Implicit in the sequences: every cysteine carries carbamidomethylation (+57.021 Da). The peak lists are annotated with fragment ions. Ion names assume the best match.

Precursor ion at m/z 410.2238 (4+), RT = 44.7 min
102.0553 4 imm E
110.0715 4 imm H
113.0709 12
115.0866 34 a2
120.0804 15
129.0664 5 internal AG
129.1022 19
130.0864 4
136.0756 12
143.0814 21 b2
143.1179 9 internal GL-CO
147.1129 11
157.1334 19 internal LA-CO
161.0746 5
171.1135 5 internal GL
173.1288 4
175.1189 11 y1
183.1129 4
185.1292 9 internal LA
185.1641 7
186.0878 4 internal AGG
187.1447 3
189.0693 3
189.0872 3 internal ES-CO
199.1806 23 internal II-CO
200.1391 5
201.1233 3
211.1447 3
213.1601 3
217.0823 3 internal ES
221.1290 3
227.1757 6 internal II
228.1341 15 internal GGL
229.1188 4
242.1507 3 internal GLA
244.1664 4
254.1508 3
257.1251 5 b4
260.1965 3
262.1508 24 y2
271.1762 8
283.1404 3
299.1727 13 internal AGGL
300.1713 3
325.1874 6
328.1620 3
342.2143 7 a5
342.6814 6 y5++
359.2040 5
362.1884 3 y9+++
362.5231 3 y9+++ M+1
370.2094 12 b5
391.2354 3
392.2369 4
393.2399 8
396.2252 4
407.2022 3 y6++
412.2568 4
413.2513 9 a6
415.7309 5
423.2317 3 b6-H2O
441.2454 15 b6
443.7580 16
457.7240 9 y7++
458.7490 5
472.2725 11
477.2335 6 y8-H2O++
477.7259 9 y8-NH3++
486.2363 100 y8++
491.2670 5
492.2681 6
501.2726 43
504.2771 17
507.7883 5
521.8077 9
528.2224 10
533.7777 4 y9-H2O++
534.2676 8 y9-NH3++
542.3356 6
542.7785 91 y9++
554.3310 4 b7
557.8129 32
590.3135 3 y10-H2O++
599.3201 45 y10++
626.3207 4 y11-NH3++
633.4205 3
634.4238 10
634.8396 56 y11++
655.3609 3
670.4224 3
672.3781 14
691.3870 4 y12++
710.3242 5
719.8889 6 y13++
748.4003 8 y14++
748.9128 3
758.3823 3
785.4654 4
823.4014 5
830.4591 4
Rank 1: AAGGLAIIGTERHESR, secure
Calculated mass: 1636.8645 Da
Precursor error: +1.0 ppm
Share of listed intensity explained: 61%
Backbone bonds with an ion: 12 of 15
Measured neutral mass: 1636.866 Da

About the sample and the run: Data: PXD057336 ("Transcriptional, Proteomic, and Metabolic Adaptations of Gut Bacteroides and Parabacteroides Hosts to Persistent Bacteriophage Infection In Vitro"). The peptides come from proteins digested with trypsin. Measured on Orbitrap Exploris 480 (HCD).